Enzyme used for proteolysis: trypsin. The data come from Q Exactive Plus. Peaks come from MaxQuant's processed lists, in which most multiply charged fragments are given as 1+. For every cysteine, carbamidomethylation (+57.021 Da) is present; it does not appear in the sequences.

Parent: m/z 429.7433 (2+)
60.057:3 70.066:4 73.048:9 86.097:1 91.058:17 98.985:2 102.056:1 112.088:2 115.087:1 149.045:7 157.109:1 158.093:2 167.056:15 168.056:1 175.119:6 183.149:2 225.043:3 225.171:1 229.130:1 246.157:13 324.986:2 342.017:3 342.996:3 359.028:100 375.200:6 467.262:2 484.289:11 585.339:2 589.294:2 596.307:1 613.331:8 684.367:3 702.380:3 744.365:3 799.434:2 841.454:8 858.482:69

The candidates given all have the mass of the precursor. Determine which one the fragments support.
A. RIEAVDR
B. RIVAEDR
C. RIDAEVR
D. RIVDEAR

D. Counting the matched b and y ions gives 4 for A, 4 for B, 4 for C and 8 for D.

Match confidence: high
Marked peaks: [(86.097, "immonium L/I"), (102.056, "immonium E"), (112.088, "immonium R-NH3"), (157.109, "y1-H2O"), (158.093, "y1-NH3"), (175.119, "y1"), (229.130, "y2-NH3"), (246.157, "y2"), (375.200, "y3"), (467.262, "b4-NH3"), (484.289, "b4"), (585.339, "a5"), (589.294, "y5"), (596.307, "b5-NH3"), (613.331, "b5"), (684.367, "b6"), (702.380, "y6"), (858.482, "precursor")]